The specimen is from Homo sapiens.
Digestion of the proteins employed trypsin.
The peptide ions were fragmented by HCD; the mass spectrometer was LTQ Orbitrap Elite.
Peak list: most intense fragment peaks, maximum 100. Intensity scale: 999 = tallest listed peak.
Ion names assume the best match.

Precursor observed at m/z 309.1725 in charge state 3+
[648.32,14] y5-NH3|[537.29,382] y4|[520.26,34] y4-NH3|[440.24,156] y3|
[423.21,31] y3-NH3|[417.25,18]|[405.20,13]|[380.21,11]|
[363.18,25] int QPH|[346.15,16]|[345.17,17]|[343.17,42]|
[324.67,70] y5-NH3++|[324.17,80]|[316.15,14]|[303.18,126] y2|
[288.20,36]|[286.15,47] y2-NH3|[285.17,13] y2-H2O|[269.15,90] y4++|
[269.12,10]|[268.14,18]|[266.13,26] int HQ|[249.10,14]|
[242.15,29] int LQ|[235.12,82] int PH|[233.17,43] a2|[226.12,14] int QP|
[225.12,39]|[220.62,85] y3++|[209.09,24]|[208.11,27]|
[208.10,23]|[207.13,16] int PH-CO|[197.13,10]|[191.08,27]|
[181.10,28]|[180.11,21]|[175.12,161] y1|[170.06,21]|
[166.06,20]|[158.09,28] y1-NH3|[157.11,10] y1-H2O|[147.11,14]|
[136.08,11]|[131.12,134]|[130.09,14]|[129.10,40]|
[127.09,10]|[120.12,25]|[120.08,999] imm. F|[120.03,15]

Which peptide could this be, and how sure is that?
FLQPHQR [very strong, 99%]

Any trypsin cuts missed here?
No missed sites.